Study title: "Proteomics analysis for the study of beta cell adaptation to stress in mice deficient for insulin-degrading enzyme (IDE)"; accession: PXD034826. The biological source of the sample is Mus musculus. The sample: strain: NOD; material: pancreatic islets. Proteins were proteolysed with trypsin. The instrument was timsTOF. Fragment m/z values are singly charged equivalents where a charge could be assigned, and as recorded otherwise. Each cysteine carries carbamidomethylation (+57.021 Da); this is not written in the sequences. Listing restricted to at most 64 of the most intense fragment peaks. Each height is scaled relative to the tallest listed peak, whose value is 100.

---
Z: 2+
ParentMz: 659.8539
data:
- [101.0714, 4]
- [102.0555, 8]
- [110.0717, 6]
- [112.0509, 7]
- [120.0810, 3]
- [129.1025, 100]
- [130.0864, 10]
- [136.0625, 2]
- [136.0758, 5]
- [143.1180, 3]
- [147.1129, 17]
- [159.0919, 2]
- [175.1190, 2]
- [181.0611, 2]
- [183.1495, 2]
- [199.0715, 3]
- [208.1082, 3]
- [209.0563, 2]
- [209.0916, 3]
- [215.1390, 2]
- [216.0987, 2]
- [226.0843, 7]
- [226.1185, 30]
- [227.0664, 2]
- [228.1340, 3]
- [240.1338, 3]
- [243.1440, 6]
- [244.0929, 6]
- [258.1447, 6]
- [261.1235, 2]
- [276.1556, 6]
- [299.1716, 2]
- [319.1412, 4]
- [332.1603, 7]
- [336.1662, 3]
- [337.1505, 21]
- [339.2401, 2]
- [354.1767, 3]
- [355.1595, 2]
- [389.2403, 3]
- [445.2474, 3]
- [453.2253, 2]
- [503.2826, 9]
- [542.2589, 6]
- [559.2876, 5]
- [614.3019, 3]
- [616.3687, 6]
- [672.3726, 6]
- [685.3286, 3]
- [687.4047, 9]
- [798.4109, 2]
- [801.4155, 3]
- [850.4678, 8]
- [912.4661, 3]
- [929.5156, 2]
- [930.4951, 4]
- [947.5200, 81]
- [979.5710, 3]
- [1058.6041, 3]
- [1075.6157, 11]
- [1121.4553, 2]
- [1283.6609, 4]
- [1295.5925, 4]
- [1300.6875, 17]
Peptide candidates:
  ENKPYALNLEK [very high, 99%]
Theoretical neutral mass: 1317.6929 Da
Mass error: +0.3 ppm
Protein match: Secretogranin-2 (Scg2, Q03517)
Order not fixed by the main ion series: E1-N2
Assigned peaks: 102.06: a1 | 129.10: y1-H2O | 130.09: y1-NH3 | 136.08: Y immonium | 147.11: y1 | 216.10: a2 | 226.08: b2-H2O | 227.07: b2-NH3 | 228.13: int. LN | 243.14: int. NK | 244.09: b2 | 258.14: y2-H2O | 261.12: int. PY | 276.16: y2 | 299.17: int. ALN | 332.16: int. PYA | 354.18: b3-H2O | 355.16: b3-NH3 | 389.24: y3 | 445.25: int. PYAL | 503.28: y4 | 559.29: int. PYALN | 616.37: y5 | 672.37: int. PYALNL | 685.33: b6-H2O | 687.40: y6 | 798.41: b7-H2O | 850.47: y7 | 912.47: b8-H2O | 929.52: y8-H2O | 930.50: y8-NH3 | 947.52: y8 | 1075.62: y9